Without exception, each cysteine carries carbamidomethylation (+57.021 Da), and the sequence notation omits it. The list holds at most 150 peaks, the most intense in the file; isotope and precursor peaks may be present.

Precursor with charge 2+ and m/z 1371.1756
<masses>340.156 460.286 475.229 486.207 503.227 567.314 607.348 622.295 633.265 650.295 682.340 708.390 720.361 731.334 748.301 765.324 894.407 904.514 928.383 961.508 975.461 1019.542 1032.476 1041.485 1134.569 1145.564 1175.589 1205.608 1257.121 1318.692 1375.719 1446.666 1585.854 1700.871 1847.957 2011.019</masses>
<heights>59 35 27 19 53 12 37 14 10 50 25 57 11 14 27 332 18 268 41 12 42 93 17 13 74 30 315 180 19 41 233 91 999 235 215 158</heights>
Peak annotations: y4 (460.29) | y5 +F (607.35) | y6 +T (708.39) | y8 +PV (904.51) | y9 +D (1019.54) | y10 +D (1134.57) | y11 +A (1205.61) | y12 +L (1318.69) | y13 +G (1375.72) | y15 +PL (1585.85) | y16 +D (1700.87) | y17 +F (1847.96) | y18 +Y (2011.02) | y22²⁺ (1175.59) | y23²⁺ +Y (1257.12) | b7 (731.33) | b8 +Y (894.41) | b9 +F (1041.49) | internal PGGQY (503.23) | internal PLGLAD (567.31) | internal PGGQYF (650.30)
Ranked matches:
1. DLYPGGQYFDPLGLADDPVTFAELK (99%)
Precursor mass error: +3.4 ppm | Intensity explained: 80% | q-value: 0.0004 | Protein: Chlorophyll a-b binding protein 3, chloroplastic (LHCB3, Q9S7M0) | Location: 186-210 | Measured neutral mass: 2740.337 Da

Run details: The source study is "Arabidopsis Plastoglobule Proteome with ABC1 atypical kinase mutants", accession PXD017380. Sample organism: Arabidopsis thaliana. Sample conditions: strain: Col-0; time: 2.5 weeks growth; medium: soil, 16 hour photoperiod. Protease: trypsin. Instrument | Q Exactive.